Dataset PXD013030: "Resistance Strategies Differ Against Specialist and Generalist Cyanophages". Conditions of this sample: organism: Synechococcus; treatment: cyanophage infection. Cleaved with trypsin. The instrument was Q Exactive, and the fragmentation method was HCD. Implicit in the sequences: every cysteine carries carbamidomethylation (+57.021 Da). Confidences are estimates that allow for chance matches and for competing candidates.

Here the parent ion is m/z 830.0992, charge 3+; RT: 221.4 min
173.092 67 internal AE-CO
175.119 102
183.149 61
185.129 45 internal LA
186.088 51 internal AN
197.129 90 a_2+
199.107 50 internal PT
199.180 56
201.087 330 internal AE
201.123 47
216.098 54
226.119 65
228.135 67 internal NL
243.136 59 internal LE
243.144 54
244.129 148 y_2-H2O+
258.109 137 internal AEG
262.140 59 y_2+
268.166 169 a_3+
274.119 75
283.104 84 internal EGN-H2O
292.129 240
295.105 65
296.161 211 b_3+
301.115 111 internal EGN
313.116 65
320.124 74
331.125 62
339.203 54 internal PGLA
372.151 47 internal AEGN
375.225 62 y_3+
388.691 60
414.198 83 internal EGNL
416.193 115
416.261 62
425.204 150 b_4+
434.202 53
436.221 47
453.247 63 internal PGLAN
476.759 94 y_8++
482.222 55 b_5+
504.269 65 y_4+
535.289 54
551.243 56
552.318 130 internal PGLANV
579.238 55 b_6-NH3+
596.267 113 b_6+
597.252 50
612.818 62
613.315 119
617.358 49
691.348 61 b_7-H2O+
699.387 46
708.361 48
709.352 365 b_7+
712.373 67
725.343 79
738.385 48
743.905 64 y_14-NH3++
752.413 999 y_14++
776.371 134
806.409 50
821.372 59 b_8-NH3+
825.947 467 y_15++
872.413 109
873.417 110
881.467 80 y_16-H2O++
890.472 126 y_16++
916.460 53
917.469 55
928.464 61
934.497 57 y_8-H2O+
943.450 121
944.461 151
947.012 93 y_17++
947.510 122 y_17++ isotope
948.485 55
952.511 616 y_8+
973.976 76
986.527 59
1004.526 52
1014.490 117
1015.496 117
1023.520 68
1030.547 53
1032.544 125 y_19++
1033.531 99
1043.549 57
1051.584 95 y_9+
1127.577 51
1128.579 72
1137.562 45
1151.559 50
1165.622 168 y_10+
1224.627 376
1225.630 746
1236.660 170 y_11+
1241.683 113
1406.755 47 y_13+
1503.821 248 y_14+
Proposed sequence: (-17.03)-QLAEGNLEFPGLANVPTHLELDK, 0.99
Monoisotopic mass: 2487.2646 Da
Cleavages seen: 15 of 22
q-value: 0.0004
Measured neutral mass: 2487.276 Da
Residues whose order the peaks leave open: Q1-A3, G11-L12, P16-L19, D22-K23